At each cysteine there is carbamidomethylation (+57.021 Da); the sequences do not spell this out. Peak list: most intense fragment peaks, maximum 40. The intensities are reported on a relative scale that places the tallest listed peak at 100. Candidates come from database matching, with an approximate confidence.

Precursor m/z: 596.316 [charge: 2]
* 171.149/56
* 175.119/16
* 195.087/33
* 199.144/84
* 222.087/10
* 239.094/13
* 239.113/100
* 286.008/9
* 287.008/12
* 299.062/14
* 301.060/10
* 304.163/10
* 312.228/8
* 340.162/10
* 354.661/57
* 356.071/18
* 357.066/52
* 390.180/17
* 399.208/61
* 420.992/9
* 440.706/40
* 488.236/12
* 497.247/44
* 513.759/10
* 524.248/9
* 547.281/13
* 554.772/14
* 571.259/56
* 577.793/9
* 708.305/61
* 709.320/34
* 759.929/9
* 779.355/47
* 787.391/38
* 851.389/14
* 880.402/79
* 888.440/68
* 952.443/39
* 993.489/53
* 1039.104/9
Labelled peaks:
175.119 y1 +R
399.208 y3 +HS
571.259 y5 +GD
354.661 y6 2+ +H
779.355 y7 +A
390.180 y7 2+
880.402 y8 +T
440.706 y8 2+
993.489 y9 +L
497.247 y9 2+
199.144 b2 +VV
312.228 b3 +L
488.236 y9-H2O 2+
171.149 a2
195.087 int. HG
Peptide call: VVLTAHGDHSR [0.99]
Modifications: none; Elemental formula: C50H82N18O16; Calculated mass: 1190.6156 Da; Intensity explained: 53%; Bonds covered: 7 of 10; Precursor neutral mass: 1190.617 Da; Order not fixed by the main ion series: G7-D8, H9-S10

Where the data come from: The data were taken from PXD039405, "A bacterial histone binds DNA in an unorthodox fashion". The sample: organism: Bdellovibrio bacteriovorus; material: cells; extract: whole cell extract; method: Q Exactive, HCD, 120 min gradient. Enzyme: trypsin. Fragment ions were generated by HCD.